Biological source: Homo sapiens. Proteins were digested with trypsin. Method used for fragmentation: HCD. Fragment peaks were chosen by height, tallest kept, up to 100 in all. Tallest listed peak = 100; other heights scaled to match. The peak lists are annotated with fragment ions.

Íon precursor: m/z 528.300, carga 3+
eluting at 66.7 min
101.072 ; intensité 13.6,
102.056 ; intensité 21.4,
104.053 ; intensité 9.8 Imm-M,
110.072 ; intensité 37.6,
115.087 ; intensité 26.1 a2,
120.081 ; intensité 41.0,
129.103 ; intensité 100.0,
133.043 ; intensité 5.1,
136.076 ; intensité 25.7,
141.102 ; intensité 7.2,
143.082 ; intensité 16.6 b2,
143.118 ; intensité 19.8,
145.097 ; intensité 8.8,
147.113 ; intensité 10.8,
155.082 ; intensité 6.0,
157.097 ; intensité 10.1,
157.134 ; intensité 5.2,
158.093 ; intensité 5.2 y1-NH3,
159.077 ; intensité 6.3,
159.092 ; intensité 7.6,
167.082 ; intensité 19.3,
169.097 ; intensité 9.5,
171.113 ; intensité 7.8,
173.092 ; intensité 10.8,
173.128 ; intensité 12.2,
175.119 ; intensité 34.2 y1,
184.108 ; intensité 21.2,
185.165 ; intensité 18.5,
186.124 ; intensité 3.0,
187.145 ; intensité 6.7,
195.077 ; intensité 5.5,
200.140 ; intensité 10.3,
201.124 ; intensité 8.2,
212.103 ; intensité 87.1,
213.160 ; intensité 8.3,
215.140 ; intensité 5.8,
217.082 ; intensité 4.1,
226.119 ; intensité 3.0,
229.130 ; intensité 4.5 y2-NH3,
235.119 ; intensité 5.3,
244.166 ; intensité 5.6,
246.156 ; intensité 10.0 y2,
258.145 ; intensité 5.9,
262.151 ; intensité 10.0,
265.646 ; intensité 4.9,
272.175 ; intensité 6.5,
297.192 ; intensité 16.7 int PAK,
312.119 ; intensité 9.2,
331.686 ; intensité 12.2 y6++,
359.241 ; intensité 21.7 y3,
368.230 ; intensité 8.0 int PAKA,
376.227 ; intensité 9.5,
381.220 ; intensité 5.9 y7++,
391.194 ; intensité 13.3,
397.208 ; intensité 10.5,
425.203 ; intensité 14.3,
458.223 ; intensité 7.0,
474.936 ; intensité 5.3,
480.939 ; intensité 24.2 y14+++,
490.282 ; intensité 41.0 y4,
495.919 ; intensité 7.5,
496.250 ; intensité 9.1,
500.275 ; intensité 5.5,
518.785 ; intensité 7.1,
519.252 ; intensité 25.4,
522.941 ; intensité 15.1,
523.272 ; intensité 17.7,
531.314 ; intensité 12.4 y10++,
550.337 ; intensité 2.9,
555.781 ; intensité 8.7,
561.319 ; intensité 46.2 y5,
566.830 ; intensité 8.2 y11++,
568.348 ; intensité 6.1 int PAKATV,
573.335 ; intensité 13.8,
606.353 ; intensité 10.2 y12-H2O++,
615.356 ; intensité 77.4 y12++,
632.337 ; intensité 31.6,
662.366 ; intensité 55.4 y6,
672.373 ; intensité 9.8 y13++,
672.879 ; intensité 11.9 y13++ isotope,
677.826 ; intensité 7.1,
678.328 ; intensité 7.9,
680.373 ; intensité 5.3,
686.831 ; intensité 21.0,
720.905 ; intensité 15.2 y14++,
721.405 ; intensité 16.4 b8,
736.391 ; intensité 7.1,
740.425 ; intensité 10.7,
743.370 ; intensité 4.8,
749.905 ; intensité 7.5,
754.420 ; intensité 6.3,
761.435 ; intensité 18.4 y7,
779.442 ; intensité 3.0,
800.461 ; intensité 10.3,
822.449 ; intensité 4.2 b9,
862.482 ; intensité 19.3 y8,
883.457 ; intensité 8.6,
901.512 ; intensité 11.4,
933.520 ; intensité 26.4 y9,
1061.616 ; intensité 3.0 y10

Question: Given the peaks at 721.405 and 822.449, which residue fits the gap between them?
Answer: The gap comes to 101.044. The residue that fits is threonine (T), residue mass 101.048.

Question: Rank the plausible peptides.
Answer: AAPNPAKATVTAMIAR (0.90)